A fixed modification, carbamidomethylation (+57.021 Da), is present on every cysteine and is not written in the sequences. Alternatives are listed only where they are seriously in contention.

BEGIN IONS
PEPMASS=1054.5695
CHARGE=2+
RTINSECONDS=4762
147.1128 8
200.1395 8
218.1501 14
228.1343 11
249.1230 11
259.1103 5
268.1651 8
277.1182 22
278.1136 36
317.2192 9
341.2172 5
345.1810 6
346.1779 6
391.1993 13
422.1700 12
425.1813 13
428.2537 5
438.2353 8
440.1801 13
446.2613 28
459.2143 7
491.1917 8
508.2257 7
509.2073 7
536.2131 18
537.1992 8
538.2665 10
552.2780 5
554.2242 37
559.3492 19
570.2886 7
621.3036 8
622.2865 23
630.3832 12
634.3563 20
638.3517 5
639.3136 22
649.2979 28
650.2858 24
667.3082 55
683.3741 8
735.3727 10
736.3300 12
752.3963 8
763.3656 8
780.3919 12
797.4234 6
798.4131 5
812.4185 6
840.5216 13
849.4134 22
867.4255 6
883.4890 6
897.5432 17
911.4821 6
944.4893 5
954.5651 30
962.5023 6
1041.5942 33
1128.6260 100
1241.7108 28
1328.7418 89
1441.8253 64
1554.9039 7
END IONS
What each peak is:
y_1	147.11
y_2-H2O	200.14
y_2	218.15
int NI	228.13
a_2	249.12
b_2-H2O	259.11
int GPL	268.17
b_2	277.12
int YN	278.11
y_3	317.22
int NII	341.22
int YNI	391.20
b_3-H2O	422.17
int FYN	425.18
y_4-H2O	428.25
b_3	440.18
y_4	446.26
b_4-H2O	536.21
b_4-NH3	537.20
int FYNI	538.27
b_4	554.22
y_5	559.35
y_6	630.38
a_5	639.31
b_5-H2O	649.30
b_5-NH3	650.29
b_5	667.31
a_6	752.40
b_6-NH3	763.37
b_6	780.39
y_8	840.52
b_7-H2O	849.41
b_7	867.43
y_9	897.54
y_10	954.57
b_8-H2O	962.50
y_11	1041.59
y_12	1128.63
y_13	1241.71
y_14	1328.74
y_15	1441.83
y_16	1554.90
Likeliest peptide: EFYNIISISSGGPLAIEVAK
Confidence in the match: 0.99
Could also be: none
Theoretical neutral mass: 2107.1201 Da
Explained intensity: 83%
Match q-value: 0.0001
Organism: Psylliodes chrysocephalus
Measured neutral mass: 2107.124 Da

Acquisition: Sample source (organism): Psylliodes chrysocephalus. Recorded for this sample: material: whole body, adult females (pool of 4). Digest: trypsin. The instrument in this experiment was Q Exactive; ions were fragmented by HCD.